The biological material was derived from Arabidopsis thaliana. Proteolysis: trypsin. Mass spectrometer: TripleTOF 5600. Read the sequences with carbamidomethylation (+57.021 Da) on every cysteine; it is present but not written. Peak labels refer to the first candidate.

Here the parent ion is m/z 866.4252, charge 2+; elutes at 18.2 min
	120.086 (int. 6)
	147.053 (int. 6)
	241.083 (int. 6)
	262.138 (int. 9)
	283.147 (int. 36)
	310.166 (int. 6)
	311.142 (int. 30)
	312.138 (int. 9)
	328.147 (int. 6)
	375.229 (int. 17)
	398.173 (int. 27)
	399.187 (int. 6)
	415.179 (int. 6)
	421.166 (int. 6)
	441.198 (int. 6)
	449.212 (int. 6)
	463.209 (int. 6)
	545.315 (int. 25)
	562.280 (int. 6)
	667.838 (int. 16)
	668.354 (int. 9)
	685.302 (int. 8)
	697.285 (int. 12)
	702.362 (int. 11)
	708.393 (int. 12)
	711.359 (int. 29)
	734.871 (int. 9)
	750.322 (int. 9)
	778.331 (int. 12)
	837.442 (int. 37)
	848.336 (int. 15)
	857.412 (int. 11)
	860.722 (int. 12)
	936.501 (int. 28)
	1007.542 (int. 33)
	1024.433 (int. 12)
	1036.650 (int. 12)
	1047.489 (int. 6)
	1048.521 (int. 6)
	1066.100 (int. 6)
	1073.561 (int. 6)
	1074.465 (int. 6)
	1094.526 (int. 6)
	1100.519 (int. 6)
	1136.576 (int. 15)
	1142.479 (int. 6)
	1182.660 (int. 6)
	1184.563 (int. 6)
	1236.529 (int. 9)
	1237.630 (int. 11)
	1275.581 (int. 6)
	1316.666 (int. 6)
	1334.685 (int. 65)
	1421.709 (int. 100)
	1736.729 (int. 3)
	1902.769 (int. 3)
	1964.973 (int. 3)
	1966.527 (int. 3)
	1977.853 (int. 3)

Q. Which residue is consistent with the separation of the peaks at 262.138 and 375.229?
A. The distance between the peaks is 113.091, which fits the residue mass of leucine or isoleucine (L/I), 113.084.

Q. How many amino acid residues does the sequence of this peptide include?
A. 15 residues long.

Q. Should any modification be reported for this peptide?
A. No reportable modification.

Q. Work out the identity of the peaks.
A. 262.14 y2; 375.23 y3; 708.39 y6; 837.44 y7; 936.50 y8; 1007.54 y9; 1136.58 y10; 1237.63 y11; 1334.69 y12; 667.84 y12^2; 1421.71 y13; 711.36 y13^2; 311.14 b2; 398.17 b3; 1316.67 y12-H2O; 702.36 y13-H2O^2; 778.33 b7-H2O; 283.15 a2; 857.41 prec-H2O^2; 399.19 internal PTEA; 415.18 internal SPTE

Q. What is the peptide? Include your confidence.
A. {"YFSPTEAVEYGIIDK": "confident, 99%"}

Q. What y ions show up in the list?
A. y2, y3, y6, y7, y8, y9, y10, y11, y12 and y13.

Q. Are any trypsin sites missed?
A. None present.